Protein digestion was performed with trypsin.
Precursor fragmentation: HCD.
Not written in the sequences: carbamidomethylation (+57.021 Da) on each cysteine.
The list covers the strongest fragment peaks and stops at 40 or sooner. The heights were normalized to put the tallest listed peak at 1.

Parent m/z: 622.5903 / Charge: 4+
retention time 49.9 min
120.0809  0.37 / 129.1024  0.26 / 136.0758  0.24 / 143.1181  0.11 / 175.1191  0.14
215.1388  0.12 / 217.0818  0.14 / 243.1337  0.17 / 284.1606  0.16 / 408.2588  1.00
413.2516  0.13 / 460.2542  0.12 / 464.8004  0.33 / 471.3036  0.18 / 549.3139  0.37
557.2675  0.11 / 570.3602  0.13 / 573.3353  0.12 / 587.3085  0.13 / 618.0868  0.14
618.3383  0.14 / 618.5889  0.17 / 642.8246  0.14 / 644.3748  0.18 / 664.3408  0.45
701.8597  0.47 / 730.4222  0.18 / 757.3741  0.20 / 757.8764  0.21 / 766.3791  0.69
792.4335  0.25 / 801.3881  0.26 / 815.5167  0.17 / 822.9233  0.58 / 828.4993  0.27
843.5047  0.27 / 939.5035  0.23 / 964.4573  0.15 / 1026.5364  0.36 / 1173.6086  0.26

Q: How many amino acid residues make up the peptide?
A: Number of residues: 21.

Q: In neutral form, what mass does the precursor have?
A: Neutral mass = 4 × (m/z − 1.00728) = 2486.332 Da.

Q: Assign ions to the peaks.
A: 175.1191 = y1 | 549.3139 = y4 | 664.3408 = y5 | 792.4335 = y6 | 939.5035 = y7 | 1026.5364 = y8 | 1173.6086 = y9 | 587.3085 = y9++ | 701.8597 = y11++ | 766.3791 = y12++ | 822.9233 = y13++ | 471.3036 = b4 | 730.4222 = b7 | 843.5047 = b8 | 642.8246 = y10-NH3++ | 757.3741 = y12-H2O++ | 413.2516 = b8-H2O++ | 618.0868 = precursor-H2O++++ | 618.3383 = precursor-NH3++++ | 215.1388 = internal IE-CO | 243.1337 = internal IE | 120.0809 = imm(F) | 618.5889 = precursor-NH3++++ isotope | 757.8764 = y12-H2O++ isotope

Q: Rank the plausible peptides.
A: SRVKTTGIIETQFSFKDLNFR - secure

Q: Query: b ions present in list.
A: b4, b7 and b8.

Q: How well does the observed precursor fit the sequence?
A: With a calculated m/z of 622.5893, the error comes to +1.6 ppm.

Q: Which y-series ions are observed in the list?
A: y1, y4, y5, y6, y7, y8, y9, y11, y12 and y13.